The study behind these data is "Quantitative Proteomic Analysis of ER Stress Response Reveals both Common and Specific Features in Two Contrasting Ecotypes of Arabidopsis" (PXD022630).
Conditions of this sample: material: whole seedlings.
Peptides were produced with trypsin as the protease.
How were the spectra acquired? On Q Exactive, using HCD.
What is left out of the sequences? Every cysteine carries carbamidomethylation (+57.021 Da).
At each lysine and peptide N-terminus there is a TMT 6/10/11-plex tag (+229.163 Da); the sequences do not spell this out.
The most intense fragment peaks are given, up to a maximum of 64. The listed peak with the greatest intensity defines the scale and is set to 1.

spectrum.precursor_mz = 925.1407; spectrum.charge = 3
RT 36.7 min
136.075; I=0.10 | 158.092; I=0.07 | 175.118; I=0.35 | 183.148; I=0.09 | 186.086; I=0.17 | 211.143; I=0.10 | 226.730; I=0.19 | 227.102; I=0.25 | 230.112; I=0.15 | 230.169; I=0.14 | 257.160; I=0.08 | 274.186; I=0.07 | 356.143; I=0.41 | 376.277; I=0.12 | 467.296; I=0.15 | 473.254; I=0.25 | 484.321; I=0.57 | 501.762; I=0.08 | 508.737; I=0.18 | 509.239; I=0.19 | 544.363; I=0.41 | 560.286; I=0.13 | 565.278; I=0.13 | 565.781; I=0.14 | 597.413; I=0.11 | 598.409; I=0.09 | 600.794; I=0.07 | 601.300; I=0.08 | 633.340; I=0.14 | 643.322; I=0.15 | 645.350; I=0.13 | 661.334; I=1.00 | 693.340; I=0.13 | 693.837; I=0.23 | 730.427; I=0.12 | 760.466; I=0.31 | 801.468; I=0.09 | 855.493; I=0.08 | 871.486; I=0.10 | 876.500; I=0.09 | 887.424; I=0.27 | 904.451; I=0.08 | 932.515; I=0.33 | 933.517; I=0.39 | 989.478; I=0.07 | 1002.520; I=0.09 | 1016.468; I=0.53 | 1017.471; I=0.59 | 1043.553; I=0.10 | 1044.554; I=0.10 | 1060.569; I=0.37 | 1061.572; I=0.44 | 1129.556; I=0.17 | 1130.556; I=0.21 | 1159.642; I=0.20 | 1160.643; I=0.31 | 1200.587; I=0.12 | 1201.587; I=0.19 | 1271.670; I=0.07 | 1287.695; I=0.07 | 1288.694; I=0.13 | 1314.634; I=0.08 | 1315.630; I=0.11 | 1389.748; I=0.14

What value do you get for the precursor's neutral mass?
Neutral mass: 2772.400 Da; formula: (m/z − 1.00728) × 3.

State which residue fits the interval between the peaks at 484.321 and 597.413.
Peak-to-peak difference 113.092; matches leucine or isoleucine (L/I), residue mass 113.084.

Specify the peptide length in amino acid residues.
Its length is 24 residues.

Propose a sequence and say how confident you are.
AGDSTPEELANATQVQGDYLPIVR - firm

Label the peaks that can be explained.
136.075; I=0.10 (Imm-Y) | 158.092; I=0.07 (y1-NH3) | 175.118; I=0.35 (y1) | 183.148; I=0.09 (int LP-CO) | 186.086; I=0.17 (int AN) | 211.143; I=0.10 (int LP) | 226.730; I=0.19 (unknown) | 227.102; I=0.25 (int PE) | 230.112; I=0.15 (int TQ) | 230.169; I=0.14 (tag ion) | 257.160; I=0.08 (y2-NH3) | 274.186; I=0.07 (y2) | 356.143; I=0.41 (int PEE) | 376.277; I=0.12 (unknown) | 467.296; I=0.15 (y4-NH3) | 473.254; I=0.25 (b3) | 484.321; I=0.57 (y4) | 501.762; I=0.08 (unknown) | 508.737; I=0.18 (unknown) | 509.239; I=0.19 (unknown) | 544.363; I=0.41 (unknown) | 560.286; I=0.13 (b4) | 565.278; I=0.13 (unknown) | 565.781; I=0.14 (unknown) | 597.413; I=0.11 (y5) | 598.409; I=0.09 (unknown) | 600.794; I=0.07 (unknown) | 601.300; I=0.08 (unknown) | 633.340; I=0.14 (a5) | 643.322; I=0.15 (b5-H2O) | 645.350; I=0.13 (unknown) | 661.334; I=1.00 (b5) | 693.340; I=0.13 (unknown) | 693.837; I=0.23 (unknown) | 730.427; I=0.12 (unknown) | 760.466; I=0.31 (y6) | 801.468; I=0.09 (unknown) | 855.493; I=0.08 (unknown) | 871.486; I=0.10 (unknown) | 876.500; I=0.09 (unknown) | 887.424; I=0.27 (b7) | 904.451; I=0.08 (unknown) | 932.515; I=0.33 (y8) | 933.517; I=0.39 (y8 isotope) | 989.478; I=0.07 (unknown) | 1002.520; I=0.09 (unknown) | 1016.468; I=0.53 (b8) | 1017.471; I=0.59 (b8 isotope) | 1043.553; I=0.10 (y9-NH3) | 1044.554; I=0.10 (y9-NH3 isotope) | 1060.569; I=0.37 (y9) | 1061.572; I=0.44 (y9 isotope) | 1129.556; I=0.17 (b9) | 1130.556; I=0.21 (b9 isotope) | 1159.642; I=0.20 (y10) | 1160.643; I=0.31 (unknown) | 1200.587; I=0.12 (b10) | 1201.587; I=0.19 (unknown) | 1271.670; I=0.07 (unknown) | 1287.695; I=0.07 (y11) | 1288.694; I=0.13 (unknown) | 1314.634; I=0.08 (b11) | 1315.630; I=0.11 (b11 isotope) | 1389.748; I=0.14 (unknown)

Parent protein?
Large ribosomal subunit protein eL13z (RPL13B, P41127), residues 134 to 157; number of other genes with the same peptide: 2.